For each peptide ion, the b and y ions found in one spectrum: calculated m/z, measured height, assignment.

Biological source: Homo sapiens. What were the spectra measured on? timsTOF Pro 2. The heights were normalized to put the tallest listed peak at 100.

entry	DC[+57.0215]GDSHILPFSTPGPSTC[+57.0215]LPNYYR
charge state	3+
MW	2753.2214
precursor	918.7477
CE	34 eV
(338.1823,5) "y2"
(356.6743,14) "y5^2"
(448.1133,12) "b4"
(449.6898,11) "b8^2"
(498.2162,8) "b9^2"
(501.2456,10) "y3"
(571.7504,19) "b10^2"
(587.2715,2) "y9^2"
(615.2664,10) "b11^2"
(615.2885,5) "y4"
(635.7979,45) "y10^2"
(664.3086,6) "y11^2"
(665.7902,9) "b12^2"
(672.2042,7) "b6"
(712.3413,28) "y5"
(712.8350,100) "y12^2"
(714.3167,5) "b13^2"
(742.8274,16) "b14^2"
(763.3588,18) "y13^2"
(785.2883,8) "b7"
(791.3538,13) "b15^2"
(806.8749,11) "y14^2"
(825.4254,11) "y6"
(834.8698,13) "b16^2"
(885.3936,8) "b17^2"
(898.3723,29) "b8"
(928.9354,21) "y16^2"
(965.4089,8) "b18^2"
(985.4560,5) "y7"
(985.4775,8) "y17^2"
(995.4251,3) "b9"
(1021.9510,8) "b19^2"
(1086.5037,5) "y8"
(1127.4988,6) "b21^2"
(1142.4935,7) "b10"
(1154.0649,7) "y20^2"
(1173.5358,5) "y9"
(1209.0305,5) "b22^2"
(1211.5785,5) "y21^2"
(1229.5255,8) "b11"
(1240.0892,5) "y22^2"
(1270.5885,10) "y10"
(1290.5621,8) "b23^2"
(1327.6100,6) "y11"
(1330.5732,11) "b12"
(1424.6627,4) "y12"
(1427.6260,1) "b13"
(1484.6475,9) "b14"
(1525.7104,4) "y13"
$$$$

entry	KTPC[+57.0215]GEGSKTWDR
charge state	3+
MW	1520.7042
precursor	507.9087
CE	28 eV
(409.1791,28) "b8^2"
(476.2252,12) "y3"
(518.2463,33) "y9^2"
(544.2548,25) "b5"
(577.2729,43) "y4"
(598.2617,57) "y10^2"
(646.7880,100) "y11^2"
(674.3035,33) "b12^2"
(697.3119,51) "y12^2"
(705.3679,17) "y5"
(792.3999,22) "y6"
(849.4213,29) "y7"
(978.4639,16) "y8"
(1035.4854,30) "y9"
(1195.5160,3) "y10"
(1292.5688,11) "y11"
$$$$

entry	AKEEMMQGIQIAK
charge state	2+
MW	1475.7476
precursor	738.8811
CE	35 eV
(329.1819,21) "b3"
(331.2340,78) "y3"
(458.2245,17) "b4"
(459.2926,69) "y4"
(589.2650,65) "b5"
(629.3981,35) "y6"
(720.3055,97) "b6"
(757.4567,56) "y7"
(848.3641,56) "b7"
(888.4971,59) "y8"
(905.3856,29) "b8"
(1018.4696,43) "b9"
(1019.5377,19) "y9"
(1146.5282,28) "b10"
(1148.5802,100) "y10"
(1259.6123,26) "b11"
(1277.6228,61) "y11"
$$$$